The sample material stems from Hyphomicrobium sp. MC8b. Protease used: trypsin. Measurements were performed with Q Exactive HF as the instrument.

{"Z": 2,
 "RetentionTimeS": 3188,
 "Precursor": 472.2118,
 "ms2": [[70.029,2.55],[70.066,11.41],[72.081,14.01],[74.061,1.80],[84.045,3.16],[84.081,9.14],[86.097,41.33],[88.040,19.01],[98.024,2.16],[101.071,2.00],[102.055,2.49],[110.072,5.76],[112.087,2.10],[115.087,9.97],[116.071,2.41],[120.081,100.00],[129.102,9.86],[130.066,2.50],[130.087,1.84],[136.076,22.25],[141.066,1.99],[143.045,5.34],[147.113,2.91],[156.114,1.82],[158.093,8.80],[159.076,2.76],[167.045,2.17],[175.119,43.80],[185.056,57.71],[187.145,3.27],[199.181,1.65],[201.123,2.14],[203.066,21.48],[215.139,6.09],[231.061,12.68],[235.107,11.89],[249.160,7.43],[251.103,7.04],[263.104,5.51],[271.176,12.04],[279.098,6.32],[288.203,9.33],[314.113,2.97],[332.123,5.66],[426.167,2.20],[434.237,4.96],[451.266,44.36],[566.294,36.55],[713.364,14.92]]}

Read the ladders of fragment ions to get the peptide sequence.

Precursor: m/z 472.2118; charge: 2+; neutral mass: 942.409 Da.

The y-ion series, read from the C-terminus, with a start of 19.018 (water plus a proton):
y1 175.119: +156.101 = R
y2 288.203: +113.084 = L/I
y3 451.266: +163.063 = Y
y4 566.294: +115.028 = D
y5 713.364: +147.070 = F
Going from the last y ion to the whole peptide (MH+): 230.05 = a gap consistent with D + D

That gives [gap 230.05]FDYLR; these steps do not settle the rest. L is written for L/I.

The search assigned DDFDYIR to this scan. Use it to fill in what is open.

230.05 = DD (calculated 230.054)
Peptide mass: 942.408 Da (calculated).

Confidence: almost certain
Ion assignments: 86.10 imm. L/I, 88.04 a1, 112.09 imm. R-NH3, 120.08 imm. F, 136.08 imm. Y, 158.09 y1-NH3, 175.12 y1, 203.07 a2, 231.06 b2, 235.11 int DF-CO, 251.10 int DY-CO, 263.10 int DF, 271.18 y2-NH3, 279.10 int DY, 288.20 y2, 426.17 int FDY, 434.24 y3-NH3, 451.27 y3, 566.29 y4, 713.36 y5